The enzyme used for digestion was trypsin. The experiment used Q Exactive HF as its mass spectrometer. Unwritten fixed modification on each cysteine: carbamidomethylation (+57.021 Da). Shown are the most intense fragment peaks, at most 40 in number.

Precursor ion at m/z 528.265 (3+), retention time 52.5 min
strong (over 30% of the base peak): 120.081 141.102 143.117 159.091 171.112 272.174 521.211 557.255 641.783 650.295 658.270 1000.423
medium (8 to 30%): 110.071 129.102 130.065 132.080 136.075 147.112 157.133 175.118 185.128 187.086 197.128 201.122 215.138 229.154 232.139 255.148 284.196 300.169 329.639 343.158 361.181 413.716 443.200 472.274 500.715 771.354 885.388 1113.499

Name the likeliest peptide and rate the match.
1. GIIWLDNLHCEGR (99%)

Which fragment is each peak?
175.118 (y1), 232.139 (y2), 361.181 (y3), 521.211 (y4), 658.270 (y5), 329.639 (y5++), 771.354 (y6), 885.388 (y7), 443.200 (y7++), 1000.423 (y8), 500.715 (y8++), 1113.499 (y9), 557.255 (y9++), 650.295 (y10++), 171.112 (b2), 284.196 (b3), 641.783 (y10-NH3++), 143.117 (a2), 272.174 (int IW-CO), 300.169 (int IW), 343.158 (int LDN), 110.071 (imm(H)), 159.091 (imm(W))

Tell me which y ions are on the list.
y1, y2, y3, y4, y5, y6, y7, y8, y9 and y10.